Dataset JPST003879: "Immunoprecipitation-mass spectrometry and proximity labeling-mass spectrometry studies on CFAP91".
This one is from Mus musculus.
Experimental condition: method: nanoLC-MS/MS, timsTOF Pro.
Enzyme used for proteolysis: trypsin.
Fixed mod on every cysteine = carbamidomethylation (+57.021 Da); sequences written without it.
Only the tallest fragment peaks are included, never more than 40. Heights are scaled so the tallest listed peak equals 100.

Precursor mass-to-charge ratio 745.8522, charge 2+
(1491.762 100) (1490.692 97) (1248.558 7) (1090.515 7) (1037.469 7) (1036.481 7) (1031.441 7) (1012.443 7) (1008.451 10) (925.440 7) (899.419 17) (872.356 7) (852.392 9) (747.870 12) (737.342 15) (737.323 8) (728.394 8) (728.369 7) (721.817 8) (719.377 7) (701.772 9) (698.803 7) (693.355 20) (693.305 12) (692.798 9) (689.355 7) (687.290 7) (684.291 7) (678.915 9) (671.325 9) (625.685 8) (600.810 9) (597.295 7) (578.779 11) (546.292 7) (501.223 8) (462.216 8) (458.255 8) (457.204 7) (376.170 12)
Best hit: HAEVEFTTDWQK (low)
Fragment matches:
y7	925.440
y8-H2O	1036.481
y8-NH3	1037.469
b9-H2O	1012.443
prec-NH3 2+	737.342
prec	1490.692